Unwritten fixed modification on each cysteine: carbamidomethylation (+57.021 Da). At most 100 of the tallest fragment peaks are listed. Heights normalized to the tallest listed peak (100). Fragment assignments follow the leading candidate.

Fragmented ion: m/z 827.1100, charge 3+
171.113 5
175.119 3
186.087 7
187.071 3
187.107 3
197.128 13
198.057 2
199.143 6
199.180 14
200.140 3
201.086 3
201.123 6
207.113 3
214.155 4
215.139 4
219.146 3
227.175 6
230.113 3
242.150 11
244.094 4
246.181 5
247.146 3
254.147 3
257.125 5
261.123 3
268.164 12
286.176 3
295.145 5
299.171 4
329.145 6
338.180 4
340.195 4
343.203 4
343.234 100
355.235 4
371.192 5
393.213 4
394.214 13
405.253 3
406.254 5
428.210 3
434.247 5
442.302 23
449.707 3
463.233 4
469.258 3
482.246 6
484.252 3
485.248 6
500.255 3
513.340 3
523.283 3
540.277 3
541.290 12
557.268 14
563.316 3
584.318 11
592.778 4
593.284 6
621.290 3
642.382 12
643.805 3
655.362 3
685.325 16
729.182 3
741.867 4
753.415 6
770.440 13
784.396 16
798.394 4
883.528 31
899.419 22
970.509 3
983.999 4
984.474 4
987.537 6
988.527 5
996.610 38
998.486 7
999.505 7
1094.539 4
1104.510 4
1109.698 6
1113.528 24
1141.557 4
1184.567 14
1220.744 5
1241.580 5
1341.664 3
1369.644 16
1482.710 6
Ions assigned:
246.18 y2
343.23 y3
442.30 y4
513.34 y5
642.38 y6
770.44 y7
883.53 y8
996.61 y9
1109.70 y10
201.12 b2
338.18 b3
485.25 b4
584.32 b5
655.36 b6
784.40 b7
899.42 b8
998.49 b9
1113.53 b10
557.27 b10^2
1184.57 b11
592.78 b11^2
1241.58 b12
621.29 b12^2
1369.64 b13
685.33 b13^2
1482.71 b14
741.87 b14^2
798.39 b15^2
753.42 y7-NH3
1220.74 y11-NH3
988.53 y19-H2O^2
171.11 int VA
186.09 int GQ
187.07 int DA
197.13 int VP
199.18 int II-CO
201.09 int AE
214.16 int QI-CO
227.18 int II
242.15 int QI
244.09 int DAG
247.15 int FV
257.13 int AGQ
268.16 int AVP
299.17 int GQI
329.15 int QEA
355.24 int QII
371.19 int LQE
428.21 int QEAV
593.28 b11^2+i
Rank 1: TVHFVAEDVDAGQIILQEAVPVK as its M+1 isotope [high, 90%]
Modifications: none
Molecular formula: C112H180N28O35
Monoisotopic mass: 2477.3166 Da
Share of listed intensity explained: 76%
Neutral mass: 2478.308 Da (M+1 peak)

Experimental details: The sample comes from Homo sapiens. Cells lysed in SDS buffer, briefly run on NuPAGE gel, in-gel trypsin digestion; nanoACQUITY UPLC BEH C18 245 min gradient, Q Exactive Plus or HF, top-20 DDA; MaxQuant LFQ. Recorded for this sample: material: cultured cells; medium: RPMI 1640 with 10% fetal calf serum. Fragmentation by HCD.